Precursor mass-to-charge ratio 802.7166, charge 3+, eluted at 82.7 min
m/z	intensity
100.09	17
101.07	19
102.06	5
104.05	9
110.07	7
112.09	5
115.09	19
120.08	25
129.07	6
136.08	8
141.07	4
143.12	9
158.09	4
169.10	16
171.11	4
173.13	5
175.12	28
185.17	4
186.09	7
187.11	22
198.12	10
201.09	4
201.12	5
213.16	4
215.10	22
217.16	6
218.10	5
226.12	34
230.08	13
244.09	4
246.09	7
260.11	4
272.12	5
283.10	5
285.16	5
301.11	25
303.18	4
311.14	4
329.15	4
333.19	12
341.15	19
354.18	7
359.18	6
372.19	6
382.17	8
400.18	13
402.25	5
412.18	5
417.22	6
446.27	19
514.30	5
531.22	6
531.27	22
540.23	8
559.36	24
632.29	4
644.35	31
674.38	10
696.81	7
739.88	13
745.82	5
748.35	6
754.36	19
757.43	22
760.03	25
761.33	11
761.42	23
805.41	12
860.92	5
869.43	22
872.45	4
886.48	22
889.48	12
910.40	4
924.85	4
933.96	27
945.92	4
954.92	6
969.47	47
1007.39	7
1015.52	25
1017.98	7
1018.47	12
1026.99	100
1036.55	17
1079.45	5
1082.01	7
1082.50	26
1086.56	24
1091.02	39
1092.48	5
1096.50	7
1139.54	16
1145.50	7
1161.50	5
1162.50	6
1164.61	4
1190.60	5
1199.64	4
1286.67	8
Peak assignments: -
Assignment: unassigned

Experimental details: The digest was prepared with trypsin. Frag. method: HCD.